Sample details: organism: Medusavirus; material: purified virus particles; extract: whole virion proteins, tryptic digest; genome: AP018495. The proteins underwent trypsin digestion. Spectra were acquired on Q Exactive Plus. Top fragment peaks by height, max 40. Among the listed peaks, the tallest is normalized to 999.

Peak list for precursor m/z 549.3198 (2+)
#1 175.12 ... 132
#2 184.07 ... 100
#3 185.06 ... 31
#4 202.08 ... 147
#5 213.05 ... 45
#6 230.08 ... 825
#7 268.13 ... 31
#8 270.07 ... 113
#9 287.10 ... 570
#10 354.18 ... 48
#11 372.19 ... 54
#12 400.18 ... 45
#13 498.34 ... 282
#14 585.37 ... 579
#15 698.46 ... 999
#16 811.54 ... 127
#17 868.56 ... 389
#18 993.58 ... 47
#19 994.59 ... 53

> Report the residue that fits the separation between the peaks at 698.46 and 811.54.
The spacing of 113.08 matches leucine or isoleucine (L/I), whose residue mass is 113.08.

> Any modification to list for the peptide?
No, there is none to report.

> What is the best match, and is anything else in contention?
NDGLLSPIIR, 99%

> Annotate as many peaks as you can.
175.12  y1
202.08  a2
213.05  b2-NH3
230.08  b2
270.07  b3-NH3
287.10  b3
372.19  a4
400.18  b4
498.34  y4
585.37  y5
698.46  y6
811.54  y7
868.56  y8

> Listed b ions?
b2, b3 and b4.